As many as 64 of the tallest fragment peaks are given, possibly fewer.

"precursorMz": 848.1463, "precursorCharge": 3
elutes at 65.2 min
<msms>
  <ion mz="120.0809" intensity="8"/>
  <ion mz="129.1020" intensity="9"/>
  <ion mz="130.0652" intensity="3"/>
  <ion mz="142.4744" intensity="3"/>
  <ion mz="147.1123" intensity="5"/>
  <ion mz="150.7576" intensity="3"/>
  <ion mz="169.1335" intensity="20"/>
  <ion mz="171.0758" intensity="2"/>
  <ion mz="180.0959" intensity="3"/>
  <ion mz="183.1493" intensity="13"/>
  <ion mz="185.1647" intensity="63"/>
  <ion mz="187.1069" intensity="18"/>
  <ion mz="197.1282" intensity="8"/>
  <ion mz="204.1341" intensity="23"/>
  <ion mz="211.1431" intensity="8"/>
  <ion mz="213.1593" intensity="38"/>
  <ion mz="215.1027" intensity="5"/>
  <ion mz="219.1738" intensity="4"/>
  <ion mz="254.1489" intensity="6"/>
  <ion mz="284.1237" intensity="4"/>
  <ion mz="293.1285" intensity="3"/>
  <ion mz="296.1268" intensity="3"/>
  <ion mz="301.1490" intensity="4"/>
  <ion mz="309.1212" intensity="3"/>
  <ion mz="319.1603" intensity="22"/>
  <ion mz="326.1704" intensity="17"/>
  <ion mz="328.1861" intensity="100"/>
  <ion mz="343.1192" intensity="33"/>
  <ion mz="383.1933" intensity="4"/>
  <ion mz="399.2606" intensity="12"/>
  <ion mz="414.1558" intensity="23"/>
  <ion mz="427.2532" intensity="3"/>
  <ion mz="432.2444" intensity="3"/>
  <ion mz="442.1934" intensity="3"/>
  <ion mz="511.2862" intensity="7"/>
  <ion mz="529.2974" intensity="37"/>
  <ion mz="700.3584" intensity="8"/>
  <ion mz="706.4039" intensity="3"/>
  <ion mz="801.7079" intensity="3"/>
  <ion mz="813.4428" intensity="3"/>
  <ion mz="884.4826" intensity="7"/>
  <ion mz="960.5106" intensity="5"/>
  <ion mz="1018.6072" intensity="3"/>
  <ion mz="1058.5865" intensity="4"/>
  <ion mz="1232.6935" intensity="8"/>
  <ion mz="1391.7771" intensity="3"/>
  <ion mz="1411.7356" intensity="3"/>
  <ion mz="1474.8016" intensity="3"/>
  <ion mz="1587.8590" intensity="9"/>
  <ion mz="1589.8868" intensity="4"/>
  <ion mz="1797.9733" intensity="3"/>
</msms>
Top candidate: IVDVPVGPELLGRVVDALGNPIDGK - 90%
Mods: none; Calculated monoisotopic mass: 2541.4166 Da; Share of listed intensity explained: 76%; Bonds covered: 11 of 24; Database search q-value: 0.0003
Explained peaks: y1 = 147.1123; y2 = 204.1341; y3 = 319.1603; y4 = 432.2444; y5 = 529.2974; y7 = 700.3584; y8 = 813.4428; y9 = 884.4826; y21 2+ = 1058.5865; b2 = 213.1593; b3 = 328.1861; b4 = 427.2532; y1-H2O = 129.1020; y2-NH3 = 187.1069; y3-H2O = 301.1490; y5-H2O = 511.2862; a2 = 185.1647; a4 = 399.2606; int VP-CO = 169.1335; int PI-CO = 183.1493; int VP = 197.1282; int PI = 211.1431; int VD = 215.1027; int PVG = 254.1489; int GPE = 284.1237; int PID = 326.1704; int VGPE = 383.1933

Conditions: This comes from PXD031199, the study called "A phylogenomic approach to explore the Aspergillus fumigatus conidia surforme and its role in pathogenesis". Experimental condition: material: conidial surface peptides (trypsin shaving); medium: potato dextrose agar. The proteins had been digested by trypsin. The mass spectrometer used for acquisition was Q Exactive HF.